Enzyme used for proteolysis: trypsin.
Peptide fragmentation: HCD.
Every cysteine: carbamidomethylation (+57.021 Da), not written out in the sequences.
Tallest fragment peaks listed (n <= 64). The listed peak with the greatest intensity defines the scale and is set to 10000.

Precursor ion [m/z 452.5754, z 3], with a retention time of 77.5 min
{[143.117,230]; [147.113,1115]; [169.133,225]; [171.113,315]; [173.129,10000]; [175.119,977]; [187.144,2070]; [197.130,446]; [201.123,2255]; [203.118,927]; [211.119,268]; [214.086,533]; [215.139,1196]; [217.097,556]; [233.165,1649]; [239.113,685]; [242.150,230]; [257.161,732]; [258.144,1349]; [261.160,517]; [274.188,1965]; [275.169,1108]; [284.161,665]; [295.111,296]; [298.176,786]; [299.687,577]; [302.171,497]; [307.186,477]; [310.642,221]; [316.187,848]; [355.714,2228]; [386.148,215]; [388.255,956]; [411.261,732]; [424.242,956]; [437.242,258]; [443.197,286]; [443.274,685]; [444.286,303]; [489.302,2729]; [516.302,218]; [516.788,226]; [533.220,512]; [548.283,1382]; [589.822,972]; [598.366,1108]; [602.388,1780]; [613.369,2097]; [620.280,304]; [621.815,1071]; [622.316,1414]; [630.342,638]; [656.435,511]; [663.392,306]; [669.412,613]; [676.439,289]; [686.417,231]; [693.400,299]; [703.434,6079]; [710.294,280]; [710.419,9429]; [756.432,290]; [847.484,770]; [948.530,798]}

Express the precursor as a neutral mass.
With 1.00728 as the proton mass, (m/z − 1.00728) × 3 = 1354.704 Da.

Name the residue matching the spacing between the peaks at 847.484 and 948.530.
Measured gap 101.046 versus residue mass 101.048: a match to threonine (T).

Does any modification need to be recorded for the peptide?
Reportable modification: yes; oxidation on M3.

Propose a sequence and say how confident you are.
{"LFM(ox)THPPLEVR": "99%"}

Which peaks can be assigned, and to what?
710.419 [y6]; 355.714 [y6 2+]; 613.369 [y5]; 274.188 [y2]; 233.165 [a2]; 622.316 [y10 2+ isotope]; 548.283 [y9 2+]; 621.815 [y10 2+]; 175.119 [y1]; 589.822 [y10-CH4SO 2+]; 424.242 [y7 2+]; 948.530 [y8]; 298.176 [y5-H2O 2+]; 847.484 [y7]; 257.161 [y2-NH3]; 261.160 [b2]; 533.220 [int. FM(ox)TH]; 307.186 [y5 2+]; 693.400 [y6-NH3]; 437.242 [int. PPLE]; 386.148 [int. M(ox)TH]

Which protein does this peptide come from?
Protease HtpX homolog (htpX, A0A150WFF2, Bdellovibrio bacteriovorus), residues 280 to 290.

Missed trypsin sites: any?
Zero missed sites.